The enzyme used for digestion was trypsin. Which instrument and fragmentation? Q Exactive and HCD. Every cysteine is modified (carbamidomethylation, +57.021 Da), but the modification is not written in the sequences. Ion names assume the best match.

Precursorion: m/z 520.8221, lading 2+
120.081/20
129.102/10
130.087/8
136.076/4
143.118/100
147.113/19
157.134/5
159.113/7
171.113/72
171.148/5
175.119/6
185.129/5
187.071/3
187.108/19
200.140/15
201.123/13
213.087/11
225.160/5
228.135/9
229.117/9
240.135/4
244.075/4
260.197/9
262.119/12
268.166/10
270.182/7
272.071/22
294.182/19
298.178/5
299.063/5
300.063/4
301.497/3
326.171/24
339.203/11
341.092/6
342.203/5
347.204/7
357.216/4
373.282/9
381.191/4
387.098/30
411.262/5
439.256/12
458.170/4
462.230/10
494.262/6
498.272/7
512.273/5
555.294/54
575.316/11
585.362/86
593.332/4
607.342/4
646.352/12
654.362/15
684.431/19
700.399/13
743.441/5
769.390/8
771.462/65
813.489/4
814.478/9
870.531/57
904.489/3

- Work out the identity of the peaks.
  147.113 y1 | 260.197 y2 | 373.282 y3 | 585.362 y5 | 684.431 y6 | 771.462 y7 | 870.531 y8 | 171.113 b2 | 270.182 b3 | 357.216 b4 | 129.102 y1-H2O | 130.087 y1-NH3 | 339.203 b4-H2O | 143.118 a2 | 159.113 int(VS-CO) | 187.108 int(VS) | 201.123 int(DI-CO) | 213.087 int(PD) | 229.117 int(DI) | 326.171 int(PDI) | 342.203 int(DIL) | 439.256 int(PDIL)

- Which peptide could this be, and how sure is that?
  AVVSVPDILK, probability 99%

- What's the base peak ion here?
  The annotation at m/z 143.118 is a2, which stands for the first 2 residues (AV), charge 1+, minus CO.

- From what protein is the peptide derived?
  RRM domain-containing protein (A0A8V0Z6I0, Gallus gallus), residues 1165 to 1174.

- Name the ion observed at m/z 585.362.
  You are looking at y5 at m/z 585.362, which corresponds to the last 5 residues (PDILK), charge 1+.